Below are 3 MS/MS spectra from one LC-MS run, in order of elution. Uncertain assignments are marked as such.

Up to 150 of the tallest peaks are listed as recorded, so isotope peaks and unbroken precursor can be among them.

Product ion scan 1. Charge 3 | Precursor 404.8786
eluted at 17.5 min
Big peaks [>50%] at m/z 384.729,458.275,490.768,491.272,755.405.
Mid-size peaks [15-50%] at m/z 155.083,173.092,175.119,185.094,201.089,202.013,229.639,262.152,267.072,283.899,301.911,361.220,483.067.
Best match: AEEKPAEPVSR
Confidence: 0.99
Explained intensity: 45% | Organism: Pseudomonas aeruginosa
Ions assigned: 175.119: y1+, 262.152: y2+, 361.220: y3+, 458.275: y4+, 229.639: y4++, 755.405: y7+, 201.089: b2+, 173.092: a2+

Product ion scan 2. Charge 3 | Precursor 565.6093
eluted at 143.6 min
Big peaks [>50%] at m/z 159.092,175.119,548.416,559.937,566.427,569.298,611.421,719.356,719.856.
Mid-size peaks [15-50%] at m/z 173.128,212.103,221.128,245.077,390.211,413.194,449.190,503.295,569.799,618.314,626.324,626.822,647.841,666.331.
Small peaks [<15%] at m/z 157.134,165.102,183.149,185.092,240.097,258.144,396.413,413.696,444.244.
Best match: QEWNPSISLDLNTR with a sodium ion in place of a proton (+21.982 Da); the site is not settled
Confidence: 0.40
Ions assigned: 175.119: y1+, 390.211: y3+, 503.295: y4+, 569.298: y10++, 626.324: y11++, 719.356: y12++, 240.097: b2-H2O+, 559.937: parent-NH3+++, 185.092: PS internal, 212.103: NP internal, 159.092: immonium W, 569.799: y10++ isotope, 626.822: y11++ isotope, 719.856: y12++ isotope

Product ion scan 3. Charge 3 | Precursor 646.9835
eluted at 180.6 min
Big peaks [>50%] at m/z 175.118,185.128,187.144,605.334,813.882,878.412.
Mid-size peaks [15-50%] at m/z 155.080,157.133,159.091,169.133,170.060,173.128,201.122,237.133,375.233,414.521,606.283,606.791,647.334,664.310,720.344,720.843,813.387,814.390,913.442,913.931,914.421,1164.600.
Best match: LAEWLDSGLQQWDISR plus a sodium ion in place of a proton (+21.982 Da), site not determined
Confidence: 0.40
Ions assigned: 175.118: y1+, 375.233: y3+, 720.344: y12++, 813.387: y13++, 185.128: b2+, 157.133: a2+, 173.128: IS-CO internal, 201.122: IS internal, 159.091: immonium W, 720.843: y12++ isotope, 813.882: y13++ isotope, 814.390: y13++ 2nd isotope

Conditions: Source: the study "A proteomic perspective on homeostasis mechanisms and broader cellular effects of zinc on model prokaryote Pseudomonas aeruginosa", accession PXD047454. Taxon: Pseudomonas aeruginosa PAO1. Recorded for this sample: material: cells; medium: M9 minimal medium; time: 16 h (mid-log phase). The peptides come from proteins digested with trypsin. The data come from Q Exactive.